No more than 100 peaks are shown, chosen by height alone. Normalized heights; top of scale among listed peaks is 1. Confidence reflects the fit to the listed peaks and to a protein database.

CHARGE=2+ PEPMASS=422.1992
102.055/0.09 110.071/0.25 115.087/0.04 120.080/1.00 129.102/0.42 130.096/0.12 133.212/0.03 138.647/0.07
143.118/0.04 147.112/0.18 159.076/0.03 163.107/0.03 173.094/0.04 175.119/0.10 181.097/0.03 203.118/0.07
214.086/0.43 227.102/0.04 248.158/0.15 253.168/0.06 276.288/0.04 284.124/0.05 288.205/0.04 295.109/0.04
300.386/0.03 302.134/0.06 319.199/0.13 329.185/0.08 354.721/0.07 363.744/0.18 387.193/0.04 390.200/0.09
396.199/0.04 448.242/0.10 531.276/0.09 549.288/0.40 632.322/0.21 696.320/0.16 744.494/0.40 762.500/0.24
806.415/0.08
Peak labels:
| m/z | ion |
|---|---|
| 147.112 | y1 |
| 248.158 | y2 |
| 319.199 | y3 |
| 448.242 | y4 |
| 549.288 | y5 |
| 696.320 | y6 |
| 295.109 | b2 |
| 129.102 | y1-18 |
| 531.276 | y5-18 |
| 632.322 | y6-64 |
| 390.200 | p-64^2 |
| 284.124 | internal-TEA-18 |
| 302.134 | internal-TEA |
| 102.055 | imm E |
| 120.080 | imm F |
First choice: FM[Oxidation]TEATK
Est. probability: 0.99
Chemical formula: C36H58N8O13S
Calculated mass: 842.3844 Da
Precursor error: -0.7 ppm
Intensity explained: 54%
Bonds covered: 6 of 6
Precursor neutral mass: 842.384 Da
Stretches of unproven order: none

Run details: Cleavage enzyme: trypsin.